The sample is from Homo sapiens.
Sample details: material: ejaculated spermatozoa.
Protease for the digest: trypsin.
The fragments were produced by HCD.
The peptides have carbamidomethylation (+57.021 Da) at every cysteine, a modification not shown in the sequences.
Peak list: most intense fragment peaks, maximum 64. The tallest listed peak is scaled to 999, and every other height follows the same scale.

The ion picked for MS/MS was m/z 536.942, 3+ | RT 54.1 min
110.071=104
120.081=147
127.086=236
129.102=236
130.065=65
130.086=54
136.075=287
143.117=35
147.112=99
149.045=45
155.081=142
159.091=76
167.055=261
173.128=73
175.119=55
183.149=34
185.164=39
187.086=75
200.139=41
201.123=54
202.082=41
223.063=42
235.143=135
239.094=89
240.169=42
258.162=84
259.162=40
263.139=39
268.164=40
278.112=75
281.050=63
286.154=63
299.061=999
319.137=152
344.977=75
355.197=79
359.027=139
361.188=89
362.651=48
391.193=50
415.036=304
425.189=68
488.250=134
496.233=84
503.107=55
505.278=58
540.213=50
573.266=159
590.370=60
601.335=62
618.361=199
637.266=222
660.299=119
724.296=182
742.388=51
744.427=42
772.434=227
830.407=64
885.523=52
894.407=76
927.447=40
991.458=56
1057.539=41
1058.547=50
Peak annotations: 129.10 is y1-H2O, 130.09 is y1-NH3, 136.08 is immonium Y, 147.11 is y1, 268.16 is IPG internal, 319.14 is y5++, 355.20 is PGIS internal, 361.19 is y3-CH4SO, 362.65 is y6++, 425.19 is y3, 488.25 is b4-NH3, 496.23 is y9++, 505.28 is b4, 540.21 is y4, 573.27 is y5-CH4SO, 590.37 is a5, 601.34 is b5-NH3, 618.36 is b5, 637.27 is y5, 660.30 is y6-CH4SO, 724.30 is y6, 772.43 is b7, 830.41 is y8-CH4SO, 885.52 is b8, 894.41 is y8, 991.46 is y9
Rank 1: KVYNIPGISPDMM(+15.99)K - 55%; or KVYNIPGISPDM(+15.99)MK - 45%
Taxon: Homo sapiens | Measured neutral mass: 1607.804 Da